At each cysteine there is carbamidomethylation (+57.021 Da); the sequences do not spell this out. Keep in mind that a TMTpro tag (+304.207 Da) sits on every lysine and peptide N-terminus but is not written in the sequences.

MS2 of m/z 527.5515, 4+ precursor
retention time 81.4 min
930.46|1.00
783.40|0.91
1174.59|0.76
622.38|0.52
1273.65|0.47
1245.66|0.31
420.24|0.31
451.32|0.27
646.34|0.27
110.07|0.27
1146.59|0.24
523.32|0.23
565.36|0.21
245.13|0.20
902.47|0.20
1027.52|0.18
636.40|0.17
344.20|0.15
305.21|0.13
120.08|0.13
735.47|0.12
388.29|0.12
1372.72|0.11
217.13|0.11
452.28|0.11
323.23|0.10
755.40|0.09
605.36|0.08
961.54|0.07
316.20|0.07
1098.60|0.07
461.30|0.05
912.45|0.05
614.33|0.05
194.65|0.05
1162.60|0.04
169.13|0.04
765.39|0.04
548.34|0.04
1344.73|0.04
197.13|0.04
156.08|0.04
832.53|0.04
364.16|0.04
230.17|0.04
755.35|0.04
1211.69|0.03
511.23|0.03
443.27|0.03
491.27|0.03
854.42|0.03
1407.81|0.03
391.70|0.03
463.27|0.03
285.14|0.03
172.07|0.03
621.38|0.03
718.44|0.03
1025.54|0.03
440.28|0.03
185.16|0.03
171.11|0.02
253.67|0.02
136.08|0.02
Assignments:
ion	m/z
y1	451.32
y2	565.36
y3	622.38
y4	735.47
b1	420.24
b3	646.34
b4	783.40
b5	930.46
b6	1027.52
b7	1174.59
b8	1273.65
b9	1372.72
y2-NH3	548.34
y3-NH3	605.36
y4-NH3	718.44
b4-H2O	765.39
b5-H2O	912.45
a4	755.40
a5	902.47
a7	1146.59
a8	1245.66
a9	1344.73
int LG	171.11
int GN	172.07
int FP-CO	217.13
int FP	245.13
int HF	285.14
int PFV	344.20
int PEH	364.16
int PFVV	443.27
int FPFV	491.27
int PEHF	511.23
int PEHFPF	755.35
immonium H	110.07
immonium F	120.08
tag ion	305.21
First choice: DPEHFPFVVLGNK (confidence 0.99)
Precursor error: +0.5 ppm | Explained intensity: 82% | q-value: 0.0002 | Measured neutral mass: 2106.177 Da

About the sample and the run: Taxonomy: Rattus norvegicus. Sample details: material: hippocampus; time: young adult (8 weeks old at start); tmt mix: ethanol gavage and water gavage rats; fraction: 10. Digestion of the proteins employed trypsin. The instrument used was Q Exactive HF.